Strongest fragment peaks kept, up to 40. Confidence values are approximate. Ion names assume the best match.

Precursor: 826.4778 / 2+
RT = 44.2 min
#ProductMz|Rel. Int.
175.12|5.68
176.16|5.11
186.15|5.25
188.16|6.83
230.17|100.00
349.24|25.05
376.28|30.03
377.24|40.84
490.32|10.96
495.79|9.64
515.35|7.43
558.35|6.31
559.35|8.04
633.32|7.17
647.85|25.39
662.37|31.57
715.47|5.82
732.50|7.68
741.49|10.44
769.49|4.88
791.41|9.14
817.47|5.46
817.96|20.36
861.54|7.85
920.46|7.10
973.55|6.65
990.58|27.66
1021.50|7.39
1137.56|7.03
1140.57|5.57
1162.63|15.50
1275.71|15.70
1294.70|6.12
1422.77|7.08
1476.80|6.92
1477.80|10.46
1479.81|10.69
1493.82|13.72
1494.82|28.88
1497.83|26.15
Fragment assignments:
ion	m/z
intact tag	230.17
a1	349.24
y1	376.28
b1	377.24
b2	490.32
y6^2	495.79
y2-NH3	515.35
b4	662.37
y4-NH3	715.47
y4	732.50
b5	791.41
precursor-H2O^2	817.47
precursor-NH3^2	817.96
y5	861.54
b6	920.46
y6-NH3	973.55
y6	990.58
b7	1021.50
y8	1162.63
y9	1275.71
Proposed peptides: {"[+229.1629]-FLGDEETVRK[+229.1629]": "99%"}
Modifications: a TMT 6/10/11-plex tag on the N-terminus and a TMT 6/10/11-plex tag on K10
Elemental formula: C68[13C]8H124N16[15N]2O22
Calculated mass: 1650.9347 Da
Matched intensity: 65%
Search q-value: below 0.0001
Neutral mass: 1650.941 Da
Order not shown by the fragments: G3-D4, V8-R9

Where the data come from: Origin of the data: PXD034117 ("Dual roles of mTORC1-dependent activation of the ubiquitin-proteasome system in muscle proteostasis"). Origin (species): Mus musculus. Proteolysis: trypsin. What were the spectra measured on? Q Exactive HF.